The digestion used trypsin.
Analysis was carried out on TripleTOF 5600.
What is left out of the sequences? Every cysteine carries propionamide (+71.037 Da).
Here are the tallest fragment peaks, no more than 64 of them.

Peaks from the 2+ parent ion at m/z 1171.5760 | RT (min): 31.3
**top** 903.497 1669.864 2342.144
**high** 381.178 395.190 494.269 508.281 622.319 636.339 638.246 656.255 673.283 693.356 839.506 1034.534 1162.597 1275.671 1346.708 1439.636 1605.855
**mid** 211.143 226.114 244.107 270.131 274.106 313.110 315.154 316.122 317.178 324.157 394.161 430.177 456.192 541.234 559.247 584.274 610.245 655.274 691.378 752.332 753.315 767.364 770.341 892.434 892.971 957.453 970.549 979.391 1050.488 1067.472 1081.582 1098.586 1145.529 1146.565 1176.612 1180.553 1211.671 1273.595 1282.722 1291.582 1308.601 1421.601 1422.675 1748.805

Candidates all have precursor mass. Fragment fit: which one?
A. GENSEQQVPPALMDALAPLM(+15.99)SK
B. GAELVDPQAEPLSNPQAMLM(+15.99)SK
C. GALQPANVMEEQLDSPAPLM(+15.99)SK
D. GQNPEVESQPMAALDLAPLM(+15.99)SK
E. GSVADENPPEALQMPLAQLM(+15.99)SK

Answer E: GSVADENPPEALQMPLAQLM(+15.99)SK.

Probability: 99%
Explained peaks: 903.497 y8+, 1669.864 y15+, 2342.144 parent+, 1034.534 y9+, 1162.597 y10+, 1275.671 y11+, 656.255 b7-NH3+, 673.283 b7+, 1439.636 b14+, 395.190 PPEA internal, 622.319 y5+, 1346.708 y12+, 381.178 y3+, 494.269 y4+, 693.356 y6+, 324.157 PPE internal, 655.274 b7-H2O+, 1180.553 b12+, 770.341 b8+, 541.234 b6-H2O+, 559.247 b6+, 1308.601 b13+, 1067.472 b11+, 1282.722 y12-CH4SO+, 753.315 b8-NH3+, 752.332 b8-H2O+, 979.391 b10-NH3+, 1291.582 b13-NH3+, 211.143 PL internal